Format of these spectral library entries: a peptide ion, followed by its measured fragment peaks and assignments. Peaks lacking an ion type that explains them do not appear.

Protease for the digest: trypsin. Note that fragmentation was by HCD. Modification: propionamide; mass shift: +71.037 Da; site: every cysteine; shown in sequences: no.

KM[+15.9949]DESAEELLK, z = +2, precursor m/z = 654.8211
101.108 50 a1
102.055 137 Imm-E
129.102 999 y1-18
130.086 305 y1-17
147.113 486 y1
212.139 164 b2-64
242.185 70 y2-18
259.090 51 EE internal
260.196 342 y2
276.136 61 b2
373.280 108 y3
391.164 58 b3
502.322 95 y4
622.818 247 precursor-64^2+
631.366 51 y5
646.305 75 precursor-17^2+
678.272 51 b6
702.402 50 y6
789.434 147 y7
807.319 91 b7
918.478 121 y8
936.364 268 b8
985.446 128 b9-64
1033.499 367 y9
1049.441 179 b9
1098.531 106 b10-64
1116.535 221 y10-64
1162.523 76 b10
1180.531 178 y10
Chance of being right: 99%